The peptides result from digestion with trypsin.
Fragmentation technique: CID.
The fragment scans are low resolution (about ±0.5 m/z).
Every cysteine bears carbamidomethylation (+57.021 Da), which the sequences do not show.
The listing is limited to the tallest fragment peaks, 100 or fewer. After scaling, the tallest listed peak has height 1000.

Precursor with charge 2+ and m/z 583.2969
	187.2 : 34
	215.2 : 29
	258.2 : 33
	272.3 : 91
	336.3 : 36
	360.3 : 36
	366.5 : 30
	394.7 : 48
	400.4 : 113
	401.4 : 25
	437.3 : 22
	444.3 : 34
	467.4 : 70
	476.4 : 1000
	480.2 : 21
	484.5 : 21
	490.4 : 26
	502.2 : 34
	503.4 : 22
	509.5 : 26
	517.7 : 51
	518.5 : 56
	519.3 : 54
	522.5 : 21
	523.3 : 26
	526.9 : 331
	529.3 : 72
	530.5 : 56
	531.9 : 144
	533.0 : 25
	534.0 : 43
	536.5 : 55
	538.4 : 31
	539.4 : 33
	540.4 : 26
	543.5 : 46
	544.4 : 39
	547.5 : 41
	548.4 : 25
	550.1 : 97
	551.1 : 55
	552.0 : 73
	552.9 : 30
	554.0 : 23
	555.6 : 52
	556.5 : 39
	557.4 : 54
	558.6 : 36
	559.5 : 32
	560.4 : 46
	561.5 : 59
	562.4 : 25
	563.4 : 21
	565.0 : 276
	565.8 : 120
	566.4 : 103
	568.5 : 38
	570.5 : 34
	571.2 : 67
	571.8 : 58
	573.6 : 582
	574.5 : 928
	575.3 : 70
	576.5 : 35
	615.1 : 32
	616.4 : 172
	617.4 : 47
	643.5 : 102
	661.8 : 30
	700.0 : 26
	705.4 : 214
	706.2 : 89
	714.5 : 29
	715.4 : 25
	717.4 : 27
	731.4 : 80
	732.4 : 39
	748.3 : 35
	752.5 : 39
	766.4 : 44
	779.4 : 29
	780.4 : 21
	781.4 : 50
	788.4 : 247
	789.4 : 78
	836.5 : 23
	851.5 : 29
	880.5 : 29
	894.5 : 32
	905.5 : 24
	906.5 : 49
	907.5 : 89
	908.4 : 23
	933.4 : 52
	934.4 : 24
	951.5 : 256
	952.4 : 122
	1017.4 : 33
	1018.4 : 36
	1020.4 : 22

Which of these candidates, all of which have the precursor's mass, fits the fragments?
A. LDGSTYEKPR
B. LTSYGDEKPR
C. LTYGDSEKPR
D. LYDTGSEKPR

Option C, LTYGDSEKPR. Matched ions (b and y): 7 for A, 10 for B, 15 for C and 8 for D.

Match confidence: firm
Fragment matches:
* 187.2 = a2
* 215.2 = b2
* 272.3 = y2
* 400.4 = y3
* 401.4 = y3 isotope
* 476.4 = y8^2+
* 526.9 = y9^2+
* 529.3 = y4
* 574.5 = p-H2O^2+
* 616.4 = y5
* 617.4 = y5 isotope
* 731.4 = y6
* 732.4 = y6 isotope
* 748.3 = b7-H2O
* 766.4 = b7
* 788.4 = y7
* 789.4 = y7 isotope
* 894.5 = b8
* 933.4 = y8-H2O
* 951.5 = y8
* 952.4 = y8 isotope